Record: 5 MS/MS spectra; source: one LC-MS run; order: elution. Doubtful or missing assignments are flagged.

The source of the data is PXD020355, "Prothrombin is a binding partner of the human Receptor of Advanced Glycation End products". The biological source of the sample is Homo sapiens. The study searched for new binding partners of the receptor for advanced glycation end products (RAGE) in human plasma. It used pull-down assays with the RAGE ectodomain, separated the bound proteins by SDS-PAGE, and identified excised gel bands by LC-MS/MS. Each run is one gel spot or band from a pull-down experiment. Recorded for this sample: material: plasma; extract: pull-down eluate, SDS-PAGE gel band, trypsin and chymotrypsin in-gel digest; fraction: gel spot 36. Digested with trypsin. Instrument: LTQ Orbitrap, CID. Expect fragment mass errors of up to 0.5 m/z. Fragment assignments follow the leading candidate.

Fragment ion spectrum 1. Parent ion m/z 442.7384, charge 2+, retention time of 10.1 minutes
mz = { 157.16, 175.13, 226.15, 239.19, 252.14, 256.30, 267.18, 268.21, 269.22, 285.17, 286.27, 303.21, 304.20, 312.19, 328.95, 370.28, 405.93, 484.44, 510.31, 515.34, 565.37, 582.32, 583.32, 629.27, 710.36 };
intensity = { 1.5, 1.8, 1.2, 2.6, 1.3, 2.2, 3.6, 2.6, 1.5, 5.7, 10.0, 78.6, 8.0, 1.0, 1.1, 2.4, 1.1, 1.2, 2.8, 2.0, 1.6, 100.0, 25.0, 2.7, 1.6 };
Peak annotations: 175.13 is y(1) +R, 303.21 is y(2) +Q, 629.27 is y(5) +NPD, 256.30 is b(2) +VR, 370.28 is b(3) +N, 582.32 is b(5) +PD, 710.36 is b(6) +Q, 285.17 is y(2)-H2O, 286.27 is y(2)-NH3, 239.19 is b(2)-NH3, 583.32 is b(5) M+1
ID: VRNPDQR
Chance of being right: 0.98
PTMs: none
Elemental formula: C35H61N15O12
From protein: Cartilage oligomeric matrix protein (COMP, P49747)
Location: 331-337

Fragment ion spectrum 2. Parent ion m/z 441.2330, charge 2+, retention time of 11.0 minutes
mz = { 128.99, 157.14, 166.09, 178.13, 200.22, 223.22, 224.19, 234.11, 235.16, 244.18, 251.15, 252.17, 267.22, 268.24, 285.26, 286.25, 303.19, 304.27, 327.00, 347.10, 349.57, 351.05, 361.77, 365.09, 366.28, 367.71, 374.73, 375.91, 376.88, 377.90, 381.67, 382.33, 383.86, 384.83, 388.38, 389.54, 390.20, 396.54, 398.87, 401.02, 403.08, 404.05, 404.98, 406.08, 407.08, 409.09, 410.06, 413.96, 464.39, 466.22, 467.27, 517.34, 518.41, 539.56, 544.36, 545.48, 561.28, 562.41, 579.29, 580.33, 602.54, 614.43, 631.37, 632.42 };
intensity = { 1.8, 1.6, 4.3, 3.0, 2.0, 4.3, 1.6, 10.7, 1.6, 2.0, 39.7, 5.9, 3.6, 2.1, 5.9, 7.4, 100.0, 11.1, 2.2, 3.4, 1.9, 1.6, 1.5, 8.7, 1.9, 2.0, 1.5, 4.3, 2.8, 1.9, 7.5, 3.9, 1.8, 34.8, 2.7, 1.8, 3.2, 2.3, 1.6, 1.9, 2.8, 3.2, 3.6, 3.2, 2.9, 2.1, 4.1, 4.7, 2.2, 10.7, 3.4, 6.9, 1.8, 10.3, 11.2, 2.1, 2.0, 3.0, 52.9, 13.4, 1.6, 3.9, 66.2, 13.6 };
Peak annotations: 303.19 is y(2) +QR, 517.34 is y(4) +VD, 631.37 is y(5) +N, 384.83 is y(6)++ +H, 251.15 is b(2) +IH, 365.09 is b(3) +N, 464.39 is b(4) +V, 579.29 is b(5) +D, 285.26 is y(2)-H2O, 286.25 is y(2)-NH3, 234.11 is b(2)-NH3, 347.10 is b(3)-H2O, 223.22 is a(2), 366.28 is b(3) M+1, 518.41 is y(4) M+1, 580.33 is b(5) M+1, 632.42 is y(5) M+1
ID: IHNVDQR
Chance of being right: 0.99
PTMs: none
Elemental formula: C36H60N14O12
From protein: Thrombospondin-4 (THBS4, P35443)
Location: 526-532

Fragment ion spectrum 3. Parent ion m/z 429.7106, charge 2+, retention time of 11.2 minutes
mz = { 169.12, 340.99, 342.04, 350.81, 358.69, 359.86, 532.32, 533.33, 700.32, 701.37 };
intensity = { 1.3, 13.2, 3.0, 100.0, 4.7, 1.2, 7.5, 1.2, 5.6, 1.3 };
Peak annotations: 532.32 is y(4), 700.32 is y(6) +PA, 350.81 is y(6)++, 533.33 is y(4) M+1, 701.37 is y(6) M+1
ID: SAPAPQC(cam)K
Chance of being right: 0.65

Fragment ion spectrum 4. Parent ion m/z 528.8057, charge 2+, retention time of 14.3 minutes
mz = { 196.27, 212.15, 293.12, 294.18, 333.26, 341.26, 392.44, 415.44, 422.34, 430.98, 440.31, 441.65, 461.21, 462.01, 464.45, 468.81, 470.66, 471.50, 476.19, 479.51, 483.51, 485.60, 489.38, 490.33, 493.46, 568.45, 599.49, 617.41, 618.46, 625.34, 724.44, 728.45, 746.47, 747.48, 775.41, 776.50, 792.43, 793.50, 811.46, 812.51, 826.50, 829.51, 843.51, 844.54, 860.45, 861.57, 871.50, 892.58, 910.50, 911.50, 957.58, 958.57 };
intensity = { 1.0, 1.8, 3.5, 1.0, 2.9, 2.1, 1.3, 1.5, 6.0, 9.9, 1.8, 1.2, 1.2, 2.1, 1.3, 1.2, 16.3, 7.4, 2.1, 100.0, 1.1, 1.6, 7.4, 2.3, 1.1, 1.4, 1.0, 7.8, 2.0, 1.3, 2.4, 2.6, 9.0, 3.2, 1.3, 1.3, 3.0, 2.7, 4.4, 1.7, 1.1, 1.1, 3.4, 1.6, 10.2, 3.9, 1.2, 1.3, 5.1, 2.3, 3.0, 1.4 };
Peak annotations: 333.26 is y(3) +SVK, 489.38 is y(5) +GV, 617.41 is y(6) +K, 746.47 is y(7) +E, 860.45 is y(8) +N, 430.98 is y(8)++, 957.58 is y(9) +P, 479.51 is y(9)++, 724.44 is b(7), 811.46 is b(8) +S, 910.50 is b(9) +V, 728.45 is y(7)-H2O, 843.51 is y(8)-NH3, 293.12 is b(3)-H2O, 470.66 is y(9)-H2O++ or y(9)-NH3++, 490.33 is y(5) M+1, 618.46 is y(6) M+1, 747.48 is y(7) M+1, 812.51 is b(8) M+1, 844.54 is y(8)-NH3 M+1, 861.57 is y(8) M+1, 911.50 is b(9) M+1, 958.57 is y(9) M+1
ID: VPNEKGVSVK
Chance of being right: 0.99
PTMs: none
Elemental formula: C46H81N13O15
From protein: Advanced glycosylation end product-specific receptor (AGER, Q15109)
Location: 165-174

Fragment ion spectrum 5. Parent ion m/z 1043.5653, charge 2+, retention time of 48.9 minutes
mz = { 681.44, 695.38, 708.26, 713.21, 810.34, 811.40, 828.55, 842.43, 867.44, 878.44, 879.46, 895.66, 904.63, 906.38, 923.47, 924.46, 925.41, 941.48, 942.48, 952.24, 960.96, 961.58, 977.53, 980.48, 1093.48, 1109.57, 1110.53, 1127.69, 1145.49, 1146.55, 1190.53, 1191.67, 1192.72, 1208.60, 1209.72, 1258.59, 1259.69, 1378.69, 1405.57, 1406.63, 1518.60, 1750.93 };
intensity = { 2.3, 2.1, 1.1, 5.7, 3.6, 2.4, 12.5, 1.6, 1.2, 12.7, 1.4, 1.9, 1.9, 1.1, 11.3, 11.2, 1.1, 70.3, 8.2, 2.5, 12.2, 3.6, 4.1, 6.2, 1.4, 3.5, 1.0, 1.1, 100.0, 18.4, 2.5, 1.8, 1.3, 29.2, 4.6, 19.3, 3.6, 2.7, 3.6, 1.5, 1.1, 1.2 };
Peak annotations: 708.26 is y(6), 878.44 is y(8) +GI, 977.53 is y(9) +V, 1145.49 is y(11) +PA, 1258.59 is y(12) +L, 1405.57 is y(13) +F, 681.44 is b(7), 828.55 is b(8) +F, 941.48 is b(9) +L, 1109.57 is b(11) +PA, 1208.60 is b(12) +V, 1378.69 is b(14) +GI, 1750.93 is b(17) +QDE, 810.34 is b(8)-H2O, 923.47 is b(9)-H2O, 1190.53 is b(12)-H2O, 879.46 is y(8) M+1, 942.48 is b(9) M+1, 1110.53 is b(11) M+1, 1146.55 is y(11) M+1, 1209.72 is b(12) M+1, 1259.69 is y(12) M+1, 1406.63 is y(13) M+1
ID: VLPNGSLFLPAVGIQDEGIF
Chance of being right: 0.90
PTMs: none
Elemental formula: C98H152N22O28
From protein: Advanced glycosylation end product-specific receptor (AGER, Q15109)
Location: 78-97